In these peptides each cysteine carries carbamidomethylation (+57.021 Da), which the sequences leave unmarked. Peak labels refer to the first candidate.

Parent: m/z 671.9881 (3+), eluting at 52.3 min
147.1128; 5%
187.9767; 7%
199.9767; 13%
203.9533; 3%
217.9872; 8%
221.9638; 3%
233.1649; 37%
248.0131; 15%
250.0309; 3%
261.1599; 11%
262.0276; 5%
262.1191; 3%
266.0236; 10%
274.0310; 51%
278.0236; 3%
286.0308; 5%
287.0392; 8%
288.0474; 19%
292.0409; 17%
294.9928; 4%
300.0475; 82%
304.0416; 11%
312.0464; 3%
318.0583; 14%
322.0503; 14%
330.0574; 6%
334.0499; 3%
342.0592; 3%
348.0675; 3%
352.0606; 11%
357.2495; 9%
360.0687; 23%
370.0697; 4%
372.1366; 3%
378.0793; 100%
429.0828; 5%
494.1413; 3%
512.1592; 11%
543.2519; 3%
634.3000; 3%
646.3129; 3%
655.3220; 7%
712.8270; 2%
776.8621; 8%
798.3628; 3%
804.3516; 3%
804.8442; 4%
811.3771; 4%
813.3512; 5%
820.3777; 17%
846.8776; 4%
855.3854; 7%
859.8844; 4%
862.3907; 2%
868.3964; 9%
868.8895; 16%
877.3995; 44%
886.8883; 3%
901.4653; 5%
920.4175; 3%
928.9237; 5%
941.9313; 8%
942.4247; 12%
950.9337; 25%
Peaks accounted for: 147.1128 is y1 +K; 357.2495 is y3 +PL; 901.4653 is y8; 712.8270 is y13++; 776.8621 is y15++ +GA; 820.3777 is y16++ +S; 877.3995 is y17++ +N; 950.9337 is y18++ +F; 261.1599 is b2 +IF; 811.3771 is y16-H2O++; 868.3964 is y17-H2O++; 868.8895 is y17-NH3++; 941.9313 is y18-H2O++; 942.4247 is y18-NH3++; 233.1649 is a2
Peptide matches:
1. IFNSGADLSGITEENAPLK plus a potassium ion in place of a proton (+37.956 Da), site not determined, 30%

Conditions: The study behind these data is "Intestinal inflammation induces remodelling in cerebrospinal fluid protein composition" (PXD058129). Derived from Mus musculus. Recorded for this sample: material: cerebrospinal fluid; extract: ENRICH-iST bead enrichment. Protein cleavage by trypsin. These spectra were measured on Q Exactive.